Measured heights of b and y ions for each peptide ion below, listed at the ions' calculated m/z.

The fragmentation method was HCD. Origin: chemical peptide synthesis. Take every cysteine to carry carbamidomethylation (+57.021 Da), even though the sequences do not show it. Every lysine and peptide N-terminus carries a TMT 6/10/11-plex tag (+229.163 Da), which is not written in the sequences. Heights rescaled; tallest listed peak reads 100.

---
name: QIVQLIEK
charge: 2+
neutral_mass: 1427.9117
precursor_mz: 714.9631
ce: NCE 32
Mz: [1071.698, 1053.651, 958.613, 924.608, 859.545, 811.524, 731.486, 698.440, 618.402, 570.381, 505.318, 471.313, 376.276, 358.229]
i: [57.0, 27.0, 69.0, 38.0, 57.0, 53.0, 45.0, 62.0, 52.0, 64.0, 54.0, 82.0, 59.0, 100.0]
ann: ["y7", "b7", "y6", "b6", "y5", "b5", "y4", "b4", "y3", "b3", "y2", "b2", "y1", "b1"]

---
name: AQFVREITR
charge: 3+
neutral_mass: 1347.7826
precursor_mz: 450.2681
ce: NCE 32
Mz: [675.403, 587.843, 576.334, 537.319, 524.799, 518.293, 480.777, 460.769, 429.266, 416.256, 389.251, 387.235, 337.701, 301.207, 276.167, 175.119]
i: [20.0, 52.9, 100.0, 34.1, 15.3, 58.8, 37.6, 8.2, 88.2, 22.4, 25.9, 5.9, 3.5, 12.9, 12.9, 70.6]
ann: ["b4", "b8(2+)", "b3", "b7(2+)", "y8(2+)", "y4", "b6(2+)", "y7(2+)", "b2", "b5(2+)", "y3", "y6(2+)", "y5(2+)", "b1", "y2", "y1"]

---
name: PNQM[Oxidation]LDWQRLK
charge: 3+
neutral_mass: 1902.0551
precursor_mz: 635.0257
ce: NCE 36
Mz: [1187.710, 1130.550, 1074.626, 959.599, 944.471, 829.444, 716.360, 707.859, 594.359, 569.324, 537.817, 489.360, 480.303, 441.266, 387.263, 376.276, 323.234]
i: [2.0, 1.0, 2.0, 6.0, 11.0, 2.0, 3.0, 2.0, 5.0, 9.0, 2.0, 17.0, 100.0, 5.0, 2.0, 19.0, 2.0]
ann: ["y7", "b7", "y6", "y5", "b6", "b5", "b4", "b9(2+)", "y7(2+)", "b3", "y6(2+)", "y2", "y5(2+)", "b2", "y4(2+)", "y1", "y3(2+)"]

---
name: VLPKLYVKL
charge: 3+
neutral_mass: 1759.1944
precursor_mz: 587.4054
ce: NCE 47
Mz: [896.633, 864.576, 751.492, 716.489, 659.947, 636.428, 588.428, 586.894, 539.375, 505.362, 489.360, 448.820, 442.323, 329.239]
i: [3.0, 12.0, 23.0, 6.0, 24.0, 5.0, 16.0, 14.0, 2.0, 14.0, 29.0, 12.0, 56.0, 100.0]
ann: ["b4", "y5", "y4", "y8(2+)", "y7(2+)", "b7(2+)", "y3", "b6(2+)", "b3", "b5(2+)", "y2", "b4(2+)", "b2", "b1"]

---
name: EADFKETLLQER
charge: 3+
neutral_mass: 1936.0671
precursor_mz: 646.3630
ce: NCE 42
Mz: [888.479, 881.985, 817.464, 789.938, 759.436, 754.420, 753.434, 696.906, 692.345, 658.388, 640.350, 623.372, 589.827, 545.277, 525.305, 432.220, 430.250, 359.213, 304.162, 175.119]
i: [14.0, 18.0, 5.0, 10.0, 22.0, 7.0, 14.0, 88.0, 9.0, 13.0, 60.0, 6.0, 34.0, 100.0, 31.0, 11.0, 14.0, 41.0, 11.0, 96.0]
ann: ["y7", "b11(2+)", "b10(2+)", "y11(2+)", "y6", "y10(2+)", "b9(2+)", "y9(2+)", "b4", "y5", "b7(2+)", "y8(2+)", "b6(2+)", "b3", "b5(2+)", "y3", "b2", "b1", "y2", "y1"]

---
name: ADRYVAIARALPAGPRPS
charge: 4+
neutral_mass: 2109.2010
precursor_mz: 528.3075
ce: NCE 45
Mz: [1089.625, 1018.588, 905.504, 876.510, 865.489, 827.983, 799.472, 794.452, 769.944, 715.427, 688.412, 681.368, 658.885, 638.878, 623.367, 603.359, 584.675, 584.315, 572.335, 565.665, 552.325, 546.817, 545.316, 533.317, 513.278, 509.798, 509.638, 477.287, 459.277, 456.257, 453.256, 439.593, 426.254, 417.737, 416.234, 415.914, 368.203, 359.204, 341.188, 301.207, 286.671, 228.632, 203.103, 106.050]
i: [3.0, 3.0, 6.0, 3.0, 15.0, 4.0, 5.0, 11.0, 9.0, 2.0, 15.0, 100.0, 3.0, 34.0, 12.0, 19.0, 7.0, 47.0, 4.0, 9.0, 25.0, 9.0, 27.0, 11.0, 36.0, 54.0, 9.0, 17.0, 6.0, 14.0, 49.0, 9.0, 4.0, 10.0, 86.0, 37.0, 6.0, 4.0, 10.0, 27.0, 43.0, 1.0, 80.0, 2.0]
ann: ["b8", "b7", "b6", "b15(2+)", "y9", "b14(2+)", "b13(2+)", "y8", "y15(2+)", "b11(2+)", "y14(2+)", "y7", "b10(2+)", "y13(2+)", "b9(2+)", "y12(2+)", "b15(3+)", "y6", "b3", "y16(3+)", "b14(3+)", "y11(2+)", "b8(2+)", "b13(3+)", "y5", "b7(2+)", "b12(3+)", "b11(3+)", "y14(3+)", "y4", "b6(2+)", "b10(3+)", "y13(3+)", "b5(2+)", "b2", "b9(3+)", "b4(2+)", "y3", "y7(2+)", "b1", "b3(2+)", "y4(2+)", "y2", "y1"]

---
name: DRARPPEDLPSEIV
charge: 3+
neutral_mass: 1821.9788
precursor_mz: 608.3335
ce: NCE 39
Mz: [796.915, 732.394, 728.436, 688.878, 640.351, 583.809, 572.335, 526.296, 501.298, 364.722, 345.197, 231.170, 118.086]
i: [12.0, 7.0, 3.0, 3.0, 11.0, 100.0, 1.0, 11.0, 2.0, 1.0, 11.0, 7.0, 12.0]
ann: ["b12(2+)", "b11(2+)", "b4", "b10(2+)", "b9(2+)", "b8(2+)", "b3", "b7(2+)", "b2", "b4(2+)", "b1", "y2", "y1"]

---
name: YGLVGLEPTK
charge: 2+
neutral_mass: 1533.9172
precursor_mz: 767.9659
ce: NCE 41
Mz: [1159.656, 1142.698, 1085.677, 1058.608, 972.593, 961.556, 873.524, 832.513, 816.503, 719.429, 703.419, 662.407, 574.376, 563.339, 477.323, 450.255, 393.234, 376.276]
i: [1.0, 4.0, 1.0, 1.0, 6.0, 19.0, 17.0, 22.0, 4.0, 54.0, 15.0, 31.0, 100.0, 76.0, 11.0, 78.0, 34.0, 41.0]
ann: ["b9", "y9", "y8", "b8", "y7", "b7", "y6", "b6", "y5", "b5", "y4", "b4", "y3", "b3", "y2", "b2", "b1", "y1"]

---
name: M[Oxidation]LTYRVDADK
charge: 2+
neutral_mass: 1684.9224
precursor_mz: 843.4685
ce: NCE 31
Mz: [1310.661, 1309.731, 1196.647, 1124.597, 1095.600, 932.536, 910.502, 776.435, 677.367, 655.834, 655.369, 598.827, 562.802, 562.340, 548.303, 491.303, 377.206, 376.276]
i: [38.0, 5.0, 4.0, 24.0, 2.0, 2.0, 2.0, 40.0, 6.0, 22.0, 6.0, 3.0, 4.0, 47.0, 7.0, 4.0, 3.0, 100.0]
ann: ["b9", "y9", "y8", "b7", "y7", "y6", "b5", "y5", "y4", "b9(2+)", "y9(2+)", "y8(2+)", "b7(2+)", "y3", "y7(2+)", "y2", "b1", "y1"]

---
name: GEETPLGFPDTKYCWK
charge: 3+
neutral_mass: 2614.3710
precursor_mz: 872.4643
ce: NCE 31
Mz: [1555.834, 1343.755, 1272.631, 1165.101, 1120.559, 1100.579, 1060.551, 1036.058, 1027.519, 985.534, 947.504, 937.008, 913.483, 885.449, 880.466, 865.972, 856.461, 851.955, 778.421, 722.386, 672.381, 646.325, 621.857, 562.355, 545.277, 416.234, 376.276, 287.192]
i: [12.0, 5.0, 37.0, 3.0, 7.0, 5.0, 26.0, 13.0, 8.0, 35.0, 9.0, 4.0, 21.0, 12.0, 12.0, 12.0, 14.0, 9.0, 48.0, 12.0, 100.0, 33.0, 4.0, 8.0, 20.0, 10.0, 33.0, 5.0]
ann: ["y8", "y6", "b10", "y15(2+)", "b15(2+)", "y14(2+)", "b8", "y13(2+)", "b14(2+)", "y12(2+)", "b13(2+)", "y11(2+)", "b7", "y4", "y10(2+)", "b12(2+)", "b6", "y9(2+)", "y8(2+)", "y3", "y6(2+)", "b4", "y5(2+)", "y2", "b3", "b2", "y1", "b1"]

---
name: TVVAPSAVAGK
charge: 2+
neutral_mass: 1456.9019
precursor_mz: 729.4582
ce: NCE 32
Mz: [1127.699, 1082.641, 1028.630, 1025.619, 954.582, 929.562, 858.525, 855.514, 784.477, 761.472, 697.445, 674.440, 603.403, 600.392, 529.355, 504.334, 465.285, 433.297, 430.286, 429.766, 376.276, 331.218]
i: [13.0, 2.0, 25.0, 6.0, 9.0, 44.0, 100.0, 8.0, 4.0, 6.0, 2.0, 6.0, 10.0, 89.0, 67.0, 25.0, 1.0, 21.0, 47.0, 2.0, 9.0, 28.0]
ann: ["y10", "b10", "y9", "b9", "b8", "y8", "y7", "b7", "b6", "y6", "b5", "y5", "y4", "b4", "b3", "y3", "y8(2+)", "y2", "b2", "y7(2+)", "y1", "b1"]

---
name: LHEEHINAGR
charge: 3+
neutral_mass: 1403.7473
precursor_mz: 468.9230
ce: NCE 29
Mz: [925.449, 875.457, 796.406, 738.398, 667.363, 615.825, 609.356, 587.314, 551.796, 531.757, 530.305, 494.774, 480.313, 438.232, 417.220, 398.707, 369.703, 343.254, 334.185, 305.182, 303.178, 240.660, 232.140, 175.119]
i: [3.0, 9.0, 10.0, 54.0, 23.0, 6.0, 44.0, 4.0, 10.0, 10.0, 83.0, 20.0, 26.0, 100.0, 92.0, 23.0, 28.0, 9.0, 53.0, 20.0, 10.0, 8.0, 4.0, 6.0]
ann: ["y8", "b5", "y7", "b4", "y6", "b9(2+)", "b3", "b8(2+)", "b7(2+)", "y9(2+)", "y5", "b6(2+)", "b2", "b5(2+)", "y4", "y7(2+)", "b4(2+)", "b1", "y6(2+)", "b3(2+)", "y3", "b2(2+)", "y2", "y1"]

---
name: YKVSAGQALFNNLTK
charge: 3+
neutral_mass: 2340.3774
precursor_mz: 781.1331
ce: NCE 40
Mz: [1405.800, 1376.830, 1334.763, 1263.746, 1192.709, 1149.683, 1078.646, 1064.651, 1007.629, 965.562, 936.592, 876.496, 849.560, 819.474, 818.493, 762.453, 750.491, 704.450, 688.919, 632.377, 596.858, 590.407, 532.829, 504.318, 477.323, 468.800, 425.284, 393.234, 376.276, 375.749]
i: [2.0, 3.0, 1.0, 9.0, 13.0, 3.0, 6.0, 9.0, 6.0, 15.0, 6.0, 2.0, 6.0, 10.0, 17.0, 5.0, 9.0, 13.0, 19.0, 73.0, 100.0, 17.0, 18.0, 9.0, 43.0, 12.0, 6.0, 5.0, 33.0, 6.0]
ann: ["y11", "b9", "y10", "b8", "b7", "y8", "y7", "b6", "b5", "y6", "b4", "b12(2+)", "b3", "b11(2+)", "y5", "b10(2+)", "b2", "y4", "b9(2+)", "b8(2+)", "b7(2+)", "y3", "b6(2+)", "b5(2+)", "y2", "b4(2+)", "b3(2+)", "b1", "y1", "b2(2+)"]